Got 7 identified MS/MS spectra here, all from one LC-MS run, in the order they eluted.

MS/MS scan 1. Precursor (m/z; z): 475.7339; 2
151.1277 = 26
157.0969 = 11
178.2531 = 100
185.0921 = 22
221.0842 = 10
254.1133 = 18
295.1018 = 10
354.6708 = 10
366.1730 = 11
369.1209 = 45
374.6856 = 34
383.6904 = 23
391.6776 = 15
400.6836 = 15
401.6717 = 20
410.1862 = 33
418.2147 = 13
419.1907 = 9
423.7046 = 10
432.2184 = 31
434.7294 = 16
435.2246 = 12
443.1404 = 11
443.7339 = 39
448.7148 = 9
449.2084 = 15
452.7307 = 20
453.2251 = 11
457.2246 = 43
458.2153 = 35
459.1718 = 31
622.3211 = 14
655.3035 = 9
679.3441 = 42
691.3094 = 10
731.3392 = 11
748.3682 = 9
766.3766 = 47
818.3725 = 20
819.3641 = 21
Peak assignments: y5 = 622.3211 | y6 +G = 679.3441 | y7 +S = 766.3766 | y7^2 = 383.6904 | y8^2 +P = 432.2184 | b2 +SP = 185.0921 | b7 = 691.3094 | b8 +Q = 819.3641 | b8^2 = 410.1862 | y7-H2O = 748.3682 | y7-H2O^2 = 374.6856 | y8-NH3^2 = 423.7046 | b3-H2O = 254.1133 | b8-NH3^2 = 401.6717 | a2 = 157.0969 | p-CH4SO^2 = 443.7339
Candidates, best first: {"SPSGSKM(ox)QL": "firm, 99%"}
Error: -0.7 ppm; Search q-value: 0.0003

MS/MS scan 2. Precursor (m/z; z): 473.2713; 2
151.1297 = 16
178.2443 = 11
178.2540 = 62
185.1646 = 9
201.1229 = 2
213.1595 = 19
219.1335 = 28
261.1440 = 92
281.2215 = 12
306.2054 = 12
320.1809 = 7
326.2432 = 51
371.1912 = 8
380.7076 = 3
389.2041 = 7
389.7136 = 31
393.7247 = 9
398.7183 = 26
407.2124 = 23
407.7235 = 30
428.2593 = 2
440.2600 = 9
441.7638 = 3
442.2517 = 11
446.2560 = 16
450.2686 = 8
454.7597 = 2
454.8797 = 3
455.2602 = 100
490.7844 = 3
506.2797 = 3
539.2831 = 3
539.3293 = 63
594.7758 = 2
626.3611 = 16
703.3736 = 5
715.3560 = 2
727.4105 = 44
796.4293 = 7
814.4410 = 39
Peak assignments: y2 +SL = 219.1335 | y3 +T = 320.1809 | y4 +S = 407.2124 | y5 +V = 506.2797 | b4 = 440.2600 | b5 +V = 539.3293 | b6 +S = 626.3611 | b7 +T = 727.4105 | b8 +S = 814.4410 | b8^2 = 407.7235 | y2-H2O = 201.1229 | y4-H2O = 389.2041 | b8-H2O = 796.4293 | b8-H2O^2 = 398.7183
Candidates, best first: {"SPRVVSTSL": "firm, 99%"}
Error: -1.1 ppm; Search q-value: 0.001

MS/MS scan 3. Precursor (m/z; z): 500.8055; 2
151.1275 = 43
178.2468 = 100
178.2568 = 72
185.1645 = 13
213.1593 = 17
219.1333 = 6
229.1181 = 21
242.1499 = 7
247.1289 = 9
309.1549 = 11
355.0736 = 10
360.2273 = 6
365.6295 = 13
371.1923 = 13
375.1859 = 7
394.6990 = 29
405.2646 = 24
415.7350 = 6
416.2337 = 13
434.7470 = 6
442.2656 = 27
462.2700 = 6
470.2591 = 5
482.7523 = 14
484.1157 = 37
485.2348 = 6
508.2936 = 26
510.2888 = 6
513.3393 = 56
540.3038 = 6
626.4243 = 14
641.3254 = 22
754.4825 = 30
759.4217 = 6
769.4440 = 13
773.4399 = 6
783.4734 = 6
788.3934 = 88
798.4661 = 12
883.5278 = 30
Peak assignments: y2 +EV = 247.1289 | y3 +Q = 375.1859 | y7 = 759.4217 | b5 = 513.3393 | b6 +L = 626.4243 | b7 +Q = 754.4825 | b8 +E = 883.5278 | b8^2 = 442.2656 | y2-H2O = 229.1181 | y4-H2O = 470.2591 | internal LQE = 371.1923
Candidates, best first: {"KLTGILQEV": "firm, 99%"}
Error: +0.0 ppm; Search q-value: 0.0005
Another precursor seems to contribute: VLFGVETHV, 2+, precursor 500.78. Ions: b2 = 213.1593 | b3 = 360.2273 | y4 = 485.2348 | y6 = 641.3254 | y7 = 788.3934

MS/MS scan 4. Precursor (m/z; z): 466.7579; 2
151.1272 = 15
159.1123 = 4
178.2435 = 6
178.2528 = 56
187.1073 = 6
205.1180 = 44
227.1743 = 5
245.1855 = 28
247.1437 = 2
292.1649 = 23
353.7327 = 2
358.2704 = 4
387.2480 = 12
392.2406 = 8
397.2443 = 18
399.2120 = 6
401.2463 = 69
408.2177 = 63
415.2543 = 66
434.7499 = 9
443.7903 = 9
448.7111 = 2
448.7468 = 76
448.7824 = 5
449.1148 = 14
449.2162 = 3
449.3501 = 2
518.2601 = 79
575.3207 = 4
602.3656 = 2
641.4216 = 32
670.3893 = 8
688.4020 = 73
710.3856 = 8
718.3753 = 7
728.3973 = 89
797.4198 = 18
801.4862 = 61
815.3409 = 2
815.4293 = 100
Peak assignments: y2 +SV = 205.1180 | y4 +PL = 415.2543 | b5 = 518.2601 | b7 +PL = 728.3973 | b8 +S = 815.4293 | y2-H2O = 187.1073 | y4-H2O = 397.2443 | y7-H2O = 718.3753 | b7-H2O = 710.3856 | b8-H2O = 797.4198
Candidates, best first: {"VPYGTPLSV": "good, 85%", "PEPPPPLSV": "speculative, 5%"}
Error: -0.3 ppm; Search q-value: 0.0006

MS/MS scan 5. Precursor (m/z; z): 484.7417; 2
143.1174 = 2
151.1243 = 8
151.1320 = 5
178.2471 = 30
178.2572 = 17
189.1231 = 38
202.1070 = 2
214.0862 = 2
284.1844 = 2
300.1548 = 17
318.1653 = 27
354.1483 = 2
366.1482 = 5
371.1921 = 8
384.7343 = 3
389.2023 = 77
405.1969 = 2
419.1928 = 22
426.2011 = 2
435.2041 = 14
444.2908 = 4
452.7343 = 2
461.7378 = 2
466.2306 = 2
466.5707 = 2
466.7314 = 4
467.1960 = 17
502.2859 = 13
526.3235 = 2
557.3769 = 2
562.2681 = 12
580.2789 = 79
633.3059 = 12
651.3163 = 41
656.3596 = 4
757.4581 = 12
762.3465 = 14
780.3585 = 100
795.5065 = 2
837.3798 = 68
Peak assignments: y2 +GL = 189.1231 | y3 +E = 318.1653 | y4 +A = 389.2023 | y5 +I = 502.2859 | b3 +FM(ox)A = 366.1482 | b4 +T = 467.1960 | b5 +I = 580.2789 | b6 +A = 651.3163 | b7 +E = 780.3585 | b8 +G = 837.3798 | y3-H2O = 300.1548 | y4-H2O = 371.1921 | y7-H2O = 656.3596 | b5-H2O = 562.2681 | b6-H2O = 633.3059 | b7-H2O = 762.3465
Candidates, best first: {"FM(ox)ATIAEGL": "firm, 99%"}
Error: +0.4 ppm; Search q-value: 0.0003

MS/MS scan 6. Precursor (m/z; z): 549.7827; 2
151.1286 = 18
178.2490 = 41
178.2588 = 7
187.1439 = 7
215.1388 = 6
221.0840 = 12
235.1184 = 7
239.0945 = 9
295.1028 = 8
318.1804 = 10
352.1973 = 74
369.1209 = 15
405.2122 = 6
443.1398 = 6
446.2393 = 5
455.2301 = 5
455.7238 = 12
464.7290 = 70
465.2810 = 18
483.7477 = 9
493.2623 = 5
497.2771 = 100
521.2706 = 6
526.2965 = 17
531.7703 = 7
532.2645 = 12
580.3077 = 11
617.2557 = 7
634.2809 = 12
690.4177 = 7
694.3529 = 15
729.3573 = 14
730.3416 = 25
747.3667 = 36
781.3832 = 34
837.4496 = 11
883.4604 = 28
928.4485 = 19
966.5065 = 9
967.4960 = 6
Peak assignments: y3 +PHV = 352.1973 | y4 +I = 465.2810 | y5 +D = 580.3077 | y6 +N = 694.3529 | y7 +S = 781.3832 | y8 +F = 928.4485 | y8^2 = 464.7290 | y9^2 +L = 521.2706 | b3 +GLF = 318.1804 | b4 +S = 405.2122 | b6 +ND = 634.2809 | b7 +I = 747.3667 | y8-H2O^2 = 455.7238 | b6-NH3 = 617.2557 | b7-H2O = 729.3573 | b7-NH3 = 730.3416 | internal PH = 235.1184
Candidates, best first: {"GLFSNDIPHV": "firm, 99%"}
Error: +0.3 ppm; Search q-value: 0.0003

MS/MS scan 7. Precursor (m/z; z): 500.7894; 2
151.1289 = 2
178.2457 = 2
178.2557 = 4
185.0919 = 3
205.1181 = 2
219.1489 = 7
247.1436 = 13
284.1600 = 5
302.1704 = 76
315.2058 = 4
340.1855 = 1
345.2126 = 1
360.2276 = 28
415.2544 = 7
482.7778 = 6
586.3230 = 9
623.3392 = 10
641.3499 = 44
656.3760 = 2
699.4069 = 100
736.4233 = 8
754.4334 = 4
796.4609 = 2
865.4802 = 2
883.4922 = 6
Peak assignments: y2 +SV = 205.1181 | y3 +P = 302.1704 | y4 +L = 415.2544 | y6 +PE = 641.3499 | y7 +L = 754.4334 | b2 +FV = 247.1436 | b3 +L = 360.2276 | b5 +PE = 586.3230 | b6 +L = 699.4069 | b7 +P = 796.4609 | b8 +S = 883.4922 | y3-H2O = 284.1600 | y6-H2O = 623.3392 | y7-H2O = 736.4233 | b8-H2O = 865.4802 | a2 = 219.1489 | internal PS = 185.0919 | internal LPE = 340.1855
Candidates, best first: {"FVLPELPSV": "firm, 99%"}
Error: +0.2 ppm; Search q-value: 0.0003

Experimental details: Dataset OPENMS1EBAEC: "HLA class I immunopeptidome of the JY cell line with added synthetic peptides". Sample origin: Homo sapiens. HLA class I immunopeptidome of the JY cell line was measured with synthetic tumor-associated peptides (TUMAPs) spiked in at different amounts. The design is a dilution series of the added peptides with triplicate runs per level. Experimental condition: strain: JY cell line. The peptides went into the measurement without being digested by a protease. How were the ions fragmented? By CID.